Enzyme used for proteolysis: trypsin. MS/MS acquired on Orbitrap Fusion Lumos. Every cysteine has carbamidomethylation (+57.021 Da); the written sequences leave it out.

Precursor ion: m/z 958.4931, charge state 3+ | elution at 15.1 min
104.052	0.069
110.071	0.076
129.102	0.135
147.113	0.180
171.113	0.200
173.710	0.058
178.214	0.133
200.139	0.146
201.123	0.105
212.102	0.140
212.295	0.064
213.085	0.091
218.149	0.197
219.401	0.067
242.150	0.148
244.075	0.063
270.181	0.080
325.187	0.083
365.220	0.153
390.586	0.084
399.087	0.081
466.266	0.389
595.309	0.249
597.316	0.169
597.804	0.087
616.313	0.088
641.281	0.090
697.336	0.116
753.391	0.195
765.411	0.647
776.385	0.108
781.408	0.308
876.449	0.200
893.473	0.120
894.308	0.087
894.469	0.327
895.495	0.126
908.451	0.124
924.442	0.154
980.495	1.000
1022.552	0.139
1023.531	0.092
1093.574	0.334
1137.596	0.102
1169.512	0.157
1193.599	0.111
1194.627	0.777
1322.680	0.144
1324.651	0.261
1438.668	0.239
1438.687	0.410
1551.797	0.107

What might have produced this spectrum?
LGVTCIHIQNGMNLQTLSQGLETFAK [secure]

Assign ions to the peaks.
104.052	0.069 immonium M
110.071	0.076 immonium H
129.102	0.135 y1-H2O
147.113	0.180 y1
171.113	0.200 b2
173.710	0.058 ?
178.214	0.133 ?
200.139	0.146 y2-H2O
201.123	0.105 y2-NH3
212.102	0.140 ?
212.295	0.064 ?
213.085	0.091 ?
218.149	0.197 y2
219.401	0.067 ?
242.150	0.148 IQ internal
244.075	0.063 ?
270.181	0.080 b3
325.187	0.083 ?
365.220	0.153 y3
390.586	0.084 ?
399.087	0.081 ?
466.266	0.389 y4
595.309	0.249 y5
597.316	0.169 b11(2+)
597.804	0.087 ?
616.313	0.088 ?
641.281	0.090 ?
697.336	0.116 ?
753.391	0.195 ?
765.411	0.647 y7
776.385	0.108 b14(2+)
781.408	0.308 b7
876.449	0.200 y8-NH3
893.473	0.120 y8
894.308	0.087 ?
894.469	0.327 ?
895.495	0.126 ?
908.451	0.124 ?
924.442	0.154 ?
980.495	1.000 y9
1022.552	0.139 b9
1023.531	0.092 ?
1093.574	0.334 y10
1137.596	0.102 ?
1169.512	0.157 ?
1193.599	0.111 b11
1194.627	0.777 y11
1322.680	0.144 y12
1324.651	0.261 b12
1438.668	0.239 ?
1438.687	0.410 b13
1551.797	0.107 b14